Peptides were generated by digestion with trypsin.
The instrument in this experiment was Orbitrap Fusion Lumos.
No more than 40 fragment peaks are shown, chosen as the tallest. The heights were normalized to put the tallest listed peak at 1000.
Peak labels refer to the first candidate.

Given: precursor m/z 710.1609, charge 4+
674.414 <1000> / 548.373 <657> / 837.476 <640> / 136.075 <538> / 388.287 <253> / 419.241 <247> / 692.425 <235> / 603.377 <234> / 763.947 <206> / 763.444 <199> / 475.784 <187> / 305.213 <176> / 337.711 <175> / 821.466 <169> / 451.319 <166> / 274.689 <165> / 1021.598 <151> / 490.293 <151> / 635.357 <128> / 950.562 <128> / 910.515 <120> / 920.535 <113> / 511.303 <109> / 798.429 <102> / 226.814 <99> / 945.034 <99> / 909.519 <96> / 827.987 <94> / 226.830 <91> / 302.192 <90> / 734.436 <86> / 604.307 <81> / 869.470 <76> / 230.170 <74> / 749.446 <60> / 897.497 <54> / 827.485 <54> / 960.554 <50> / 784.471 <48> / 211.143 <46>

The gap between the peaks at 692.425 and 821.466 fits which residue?
Here the gap is 129.041, a match for glutamate (E) with its residue mass of 129.043.

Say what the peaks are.
* 451.319 = y1
* 548.373 = y2
* 274.689 = y2 2+
* 692.425 = y4
* 821.466 = y5
* 920.535 = y6
* 827.485 = y10 2+
* 490.293 = b2
* 603.377 = b3
* 674.414 = b4
* 837.476 = b5
* 950.562 = b6
* 1021.598 = b7
* 337.711 = y4-H2O 2+
* 734.436 = int. SDK[+304.2071]V
* 798.429 = int. YSDK[+304.2071]
* 136.075 = immonium Y
* 305.213 = intact tag
* 827.987 = y10 2+ isotope

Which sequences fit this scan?
[+304.2071]-NALAYLAYSDK[+304.2071]VVEGSPK[+304.2071], 99%

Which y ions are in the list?
y1, y2, y4, y5, y6 and y10.

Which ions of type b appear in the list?
b2, b3, b4, b5, b6 and b7.

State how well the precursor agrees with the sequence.
Calculated m/z: 710.1612; error: -0.4 ppm.

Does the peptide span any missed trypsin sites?
Yes: after K11 (1 in all).